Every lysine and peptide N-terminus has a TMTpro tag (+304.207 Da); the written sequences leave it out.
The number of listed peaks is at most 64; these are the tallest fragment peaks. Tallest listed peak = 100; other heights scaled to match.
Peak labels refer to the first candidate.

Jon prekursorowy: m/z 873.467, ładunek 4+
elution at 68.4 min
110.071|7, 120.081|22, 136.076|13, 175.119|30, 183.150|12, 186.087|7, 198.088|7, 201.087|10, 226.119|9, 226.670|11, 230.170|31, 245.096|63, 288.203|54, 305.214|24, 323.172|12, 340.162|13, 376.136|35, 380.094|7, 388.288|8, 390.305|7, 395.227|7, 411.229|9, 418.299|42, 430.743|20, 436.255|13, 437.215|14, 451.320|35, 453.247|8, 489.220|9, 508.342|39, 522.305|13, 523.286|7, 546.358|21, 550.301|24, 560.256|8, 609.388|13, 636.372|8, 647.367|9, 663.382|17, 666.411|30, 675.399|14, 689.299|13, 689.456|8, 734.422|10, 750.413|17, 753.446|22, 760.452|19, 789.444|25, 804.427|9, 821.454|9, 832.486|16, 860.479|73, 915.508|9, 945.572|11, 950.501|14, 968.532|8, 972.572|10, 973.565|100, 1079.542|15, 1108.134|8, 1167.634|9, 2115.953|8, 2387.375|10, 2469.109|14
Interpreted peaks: 451.32 [y1+ +K]; 508.34 [y2+ +G]; 609.39 [y3+ +T]; 666.41 [y4+ +G]; 753.45 [y5+ +S]; 968.53 [y7+ +SQ]; 1167.63 [y9+ +AQ]; 915.51 [y15++]; 418.30 [b1+ +I]; 546.36 [b2+ +Q]; 675.40 [b3+ +E]; 789.44 [b4+ +N]; 860.48 [b5+ +A]; 973.57 [b6+ +L]; 390.31 [a1+]; 832.49 [a5+]; 945.57 [a6+]; 323.17 [internal PPQ]; 340.16 [internal PQN]; 376.14 [internal PM[+15.9949]M]; 437.22 [internal PPQN]; 453.25 [internal PQNL]; 489.22 [internal LPM[+15.9949]M]; 550.30 [internal PPQNL]; 560.26 [internal PM[+15.9949]MLA]; 663.38 [internal PPQNLI]; 689.30 [internal PM[+15.9949]MLAE]; 305.21 [whole tag]
Peptide: IQENALPM[+15.9949]MLAEPPQNLIAQSQSGTGK
Assignment confidence: low
Runners-up: IQENALPMM[+15.9949]LAEPPQNLIAQSQSGTGK, low

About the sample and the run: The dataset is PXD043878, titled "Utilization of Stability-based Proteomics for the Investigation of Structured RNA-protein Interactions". Sampled organism(s): Homo sapiens. Recorded for this sample: strain: LNCaP; material: nuclear lysate. Digestion of the proteins employed trypsin. Acquisition: HCD on Orbitrap Exploris 480.